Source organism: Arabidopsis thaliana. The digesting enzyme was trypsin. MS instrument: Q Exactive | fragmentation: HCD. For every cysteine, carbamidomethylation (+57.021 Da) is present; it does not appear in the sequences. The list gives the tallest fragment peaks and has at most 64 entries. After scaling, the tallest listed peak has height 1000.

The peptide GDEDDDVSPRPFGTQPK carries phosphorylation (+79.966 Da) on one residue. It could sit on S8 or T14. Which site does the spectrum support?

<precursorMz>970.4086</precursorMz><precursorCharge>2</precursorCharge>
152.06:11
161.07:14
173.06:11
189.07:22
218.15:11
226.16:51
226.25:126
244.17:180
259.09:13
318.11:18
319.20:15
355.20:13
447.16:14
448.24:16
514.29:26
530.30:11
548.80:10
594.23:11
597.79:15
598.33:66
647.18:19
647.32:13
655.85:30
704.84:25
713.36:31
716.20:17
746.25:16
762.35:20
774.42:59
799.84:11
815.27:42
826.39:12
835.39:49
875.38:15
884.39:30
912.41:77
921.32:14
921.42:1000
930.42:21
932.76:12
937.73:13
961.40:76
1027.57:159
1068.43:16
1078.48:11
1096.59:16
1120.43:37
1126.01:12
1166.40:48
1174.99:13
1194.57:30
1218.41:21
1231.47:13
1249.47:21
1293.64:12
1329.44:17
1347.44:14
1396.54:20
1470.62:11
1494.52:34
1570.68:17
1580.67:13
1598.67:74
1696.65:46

S8 fits y7 at 774.42, y9 at 1027.57 and b10 at 1166.40; the alternative, T14, fails to. The site is S8: GDEDDDVS[+79.9663]PRPFGTQPK.

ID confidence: 99%
Annotation: [(173.06, "b2"), (226.16, "y2-18"), (244.17, "y2"), (355.20, "y3-17"), (514.29, "y9^2"), (530.30, "y5"), (548.80, "y10-98^2"), (597.79, "y10^2"), (598.33, "y11-98^2"), (647.18, "b6"), (647.32, "y11^2"), (655.85, "y12-98^2"), (704.84, "y12^2"), (713.36, "y13-98^2"), (746.25, "b7"), (762.35, "y13^2"), (774.42, "y7"), (799.84, "b15-98^2"), (815.27, "b8-98"), (835.39, "y15-98^2"), (875.38, "y15-18^2"), (884.39, "y15^2"), (921.42, "precursor-98^2"), (961.40, "precursor-18^2"), (1027.57, "y9"), (1068.43, "b10-98"), (1096.59, "y10-98"), (1166.40, "b10"), (1194.57, "y10"), (1293.64, "y11"), (1470.62, "b14-98"), (1598.67, "b15-98"), (1696.65, "b15")]